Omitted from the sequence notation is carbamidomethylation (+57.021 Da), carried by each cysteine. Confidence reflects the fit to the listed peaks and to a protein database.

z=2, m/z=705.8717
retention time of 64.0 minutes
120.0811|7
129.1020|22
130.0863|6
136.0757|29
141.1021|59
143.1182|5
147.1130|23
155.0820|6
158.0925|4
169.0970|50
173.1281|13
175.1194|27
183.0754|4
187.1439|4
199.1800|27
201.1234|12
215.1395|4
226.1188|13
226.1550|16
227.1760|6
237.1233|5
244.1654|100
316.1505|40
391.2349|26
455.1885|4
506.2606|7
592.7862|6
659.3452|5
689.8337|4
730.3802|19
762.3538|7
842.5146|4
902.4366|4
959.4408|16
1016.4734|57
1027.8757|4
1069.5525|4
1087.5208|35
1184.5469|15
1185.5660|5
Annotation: 175.1194 -> y1 +R; 659.3452 -> y5; 730.3802 -> y6 +A; 902.4366 -> y8 +GD; 959.4408 -> y9 +G; 1016.4734 -> y10 +G; 1087.5208 -> y11 +A; 1184.5469 -> y12 +P; 592.7862 -> y12++; 227.1760 -> b2 +LL; 158.0925 -> y1-NH3; 199.1800 -> a2; 226.1188 -> internal PAG; 455.1885 -> internal PAGGGD
Proposed peptide: LLPAGGGDAENLQR 0.99
Elemental formula: C59H99N19O21 | Monoisotopic mass: 1409.7263 Da | Error: +1.8 ppm | Cleavages seen: 8 of 13 | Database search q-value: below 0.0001 | Organism: Glycine max | Measured neutral mass: 1409.729 Da | Order not fixed by the main ion series: G7-D8, E10-Q13

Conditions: Sample source (organism): Glycine max. The protease here was trypsin. Instrument | Q Exactive HF.